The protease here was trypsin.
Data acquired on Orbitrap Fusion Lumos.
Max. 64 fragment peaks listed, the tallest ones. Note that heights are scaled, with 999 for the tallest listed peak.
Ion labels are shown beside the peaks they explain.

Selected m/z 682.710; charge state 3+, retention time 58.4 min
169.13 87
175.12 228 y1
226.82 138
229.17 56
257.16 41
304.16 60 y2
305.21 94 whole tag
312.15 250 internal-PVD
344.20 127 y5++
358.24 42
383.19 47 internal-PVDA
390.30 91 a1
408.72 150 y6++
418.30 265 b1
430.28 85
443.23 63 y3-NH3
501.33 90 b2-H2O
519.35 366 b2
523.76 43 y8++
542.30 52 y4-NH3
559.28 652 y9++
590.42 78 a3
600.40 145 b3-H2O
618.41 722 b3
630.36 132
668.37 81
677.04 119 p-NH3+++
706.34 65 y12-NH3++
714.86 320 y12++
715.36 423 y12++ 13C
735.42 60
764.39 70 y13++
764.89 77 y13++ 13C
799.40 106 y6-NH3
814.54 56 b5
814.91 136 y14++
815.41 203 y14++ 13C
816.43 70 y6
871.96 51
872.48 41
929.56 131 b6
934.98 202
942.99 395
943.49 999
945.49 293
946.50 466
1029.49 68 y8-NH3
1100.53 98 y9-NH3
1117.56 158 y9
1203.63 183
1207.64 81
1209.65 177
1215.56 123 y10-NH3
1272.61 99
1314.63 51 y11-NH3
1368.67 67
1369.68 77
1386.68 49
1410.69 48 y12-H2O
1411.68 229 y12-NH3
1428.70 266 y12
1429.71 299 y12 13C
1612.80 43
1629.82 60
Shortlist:
1) (tmtpro)-ITVPVDATEEQVRER (0.99)
Backbone bonds with an ion: 10 of 14; Measured neutral mass: 2045.108 Da; Order taken from the database: P4-V5, T8-E9, Q11-R13